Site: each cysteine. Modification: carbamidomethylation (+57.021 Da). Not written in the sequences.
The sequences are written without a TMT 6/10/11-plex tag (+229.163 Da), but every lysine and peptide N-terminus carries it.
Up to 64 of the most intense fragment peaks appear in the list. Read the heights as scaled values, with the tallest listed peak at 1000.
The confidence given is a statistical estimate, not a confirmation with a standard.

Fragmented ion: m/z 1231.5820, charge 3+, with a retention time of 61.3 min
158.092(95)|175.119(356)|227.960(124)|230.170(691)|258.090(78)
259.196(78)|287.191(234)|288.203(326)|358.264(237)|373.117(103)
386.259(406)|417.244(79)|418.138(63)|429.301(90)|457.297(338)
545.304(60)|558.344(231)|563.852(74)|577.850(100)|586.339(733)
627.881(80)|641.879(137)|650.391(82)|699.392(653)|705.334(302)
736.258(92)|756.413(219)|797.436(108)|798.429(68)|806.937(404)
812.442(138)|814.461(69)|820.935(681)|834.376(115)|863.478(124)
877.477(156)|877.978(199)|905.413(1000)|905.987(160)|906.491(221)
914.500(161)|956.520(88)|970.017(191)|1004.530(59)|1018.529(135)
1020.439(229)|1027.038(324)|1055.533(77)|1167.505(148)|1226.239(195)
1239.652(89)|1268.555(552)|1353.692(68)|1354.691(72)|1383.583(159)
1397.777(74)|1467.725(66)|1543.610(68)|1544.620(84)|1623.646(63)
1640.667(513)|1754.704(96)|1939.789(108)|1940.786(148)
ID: GVAEPNKQDNEIGQNPCDTFDAECQELR (confidence 99%)
PTMs: only the fixed ones
Molecular formula: C147[13C]8H244N42[15N]2O56S2
Error: -0.2 ppm
Bonds covered: 26 of 27
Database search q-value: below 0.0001
Protein match: Isoform F of Papilin (Ppn, Q868Z9-2)
Position in protein: 2249-2276
Taxon: Drosophila melanogaster
Peak assignments: y1 +R = 175.12 | y2 +L = 288.20 | y3 +E = 417.24 | y4 +Q = 545.30 | y5 +C = 705.33 | y6 +E = 834.38 | y7 +A = 905.41 | y8 +D = 1020.44 | y9 +F = 1167.51 | y10 +T = 1268.56 | y11 +D = 1383.58 | y12 +C = 1543.61 | y13 +P = 1640.67 | y14 +N = 1754.70 | y16 +GQ = 1939.79 | b1 +G = 287.19 | b2 +V = 386.26 | b3 +A = 457.30 | b4 +E = 586.34 | b6 +PN = 797.44 | b7^2 +K = 577.85 | b8^2 +Q = 641.88 | b9 +D = 1397.78 | b9^2 = 699.39 | b10^2 +N = 756.41 | b11^2 +E = 820.94 | b12^2 +I = 877.48 | b13^2 +G = 905.99 | b14^2 +Q = 970.02 | b15^2 +N = 1027.04 | y1-NH3 = 158.09 | y13-NH3 = 1623.65 | b15-NH3^2 = 1018.53 | a1 = 259.20 | a2 = 358.26 | a3 = 429.30 | a4 = 558.34 | int(PC) = 258.09 | int(PCD) = 373.12 | int(ECQ) = 418.14 | int(PCDTFD) = 736.26 | int(PNKQD) = 812.44 | cleaved tag = 230.17 | b12^2 iso1 = 877.98 | b13^2 iso1 = 906.49 | y12 iso1 = 1544.62 | y16 iso1 = 1940.79

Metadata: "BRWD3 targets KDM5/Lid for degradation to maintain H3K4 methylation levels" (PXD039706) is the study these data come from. Species of origin: Drosophila melanogaster. Sample conditions: material: embryos; time: 18-24 h after egg laying; extract: anti-HA immunoprecipitation; mixed conditions: BRWD3-HA IP and Oregon-R control IP, 3 replicates each. Cleavage enzyme: trypsin. Which instrument and fragmentation? Orbitrap Fusion and HCD.